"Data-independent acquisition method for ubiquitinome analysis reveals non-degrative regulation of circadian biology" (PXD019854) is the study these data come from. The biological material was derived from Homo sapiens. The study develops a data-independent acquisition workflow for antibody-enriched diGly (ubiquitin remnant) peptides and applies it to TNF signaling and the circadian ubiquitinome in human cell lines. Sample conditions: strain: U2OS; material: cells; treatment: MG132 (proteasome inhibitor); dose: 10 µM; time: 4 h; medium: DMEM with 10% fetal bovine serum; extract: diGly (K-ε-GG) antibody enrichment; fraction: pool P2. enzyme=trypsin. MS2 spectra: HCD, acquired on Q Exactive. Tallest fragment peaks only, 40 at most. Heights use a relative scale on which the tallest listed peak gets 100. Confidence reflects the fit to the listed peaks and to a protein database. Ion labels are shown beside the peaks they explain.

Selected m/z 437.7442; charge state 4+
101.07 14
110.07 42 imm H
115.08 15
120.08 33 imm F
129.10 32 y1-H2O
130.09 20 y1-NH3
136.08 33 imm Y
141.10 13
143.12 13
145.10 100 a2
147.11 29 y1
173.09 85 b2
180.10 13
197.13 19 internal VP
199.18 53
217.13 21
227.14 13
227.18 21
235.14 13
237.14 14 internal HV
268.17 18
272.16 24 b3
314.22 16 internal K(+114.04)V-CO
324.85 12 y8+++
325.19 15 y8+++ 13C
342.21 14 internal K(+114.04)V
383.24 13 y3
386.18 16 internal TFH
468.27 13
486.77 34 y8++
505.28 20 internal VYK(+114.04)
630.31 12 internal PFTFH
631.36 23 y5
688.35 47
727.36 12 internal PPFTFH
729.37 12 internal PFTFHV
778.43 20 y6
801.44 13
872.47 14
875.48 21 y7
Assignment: TAVYK(+114.04)VPPFTFHVK - 99%
Elemental formula: C85H126N20O20; Calculated mass: 1746.9457 Da; Mass error: +1.1 ppm; Source protein: Caveolae-associated protein 1 (CAVIN1, Q6NZI2); Residues: 313-326; Taxon: Homo sapiens; Measured neutral mass: 1746.948 Da; Residues whose order the peaks leave open: T1-A2, Y4-V6, T10-F11, H12-V13
Another precursor seems to contribute: LLLTAIGYGHVR (3+, m/z 438.26): 227.18 b2, 468.27 y4, 688.35 y6, 801.44 y7, 872.47 y8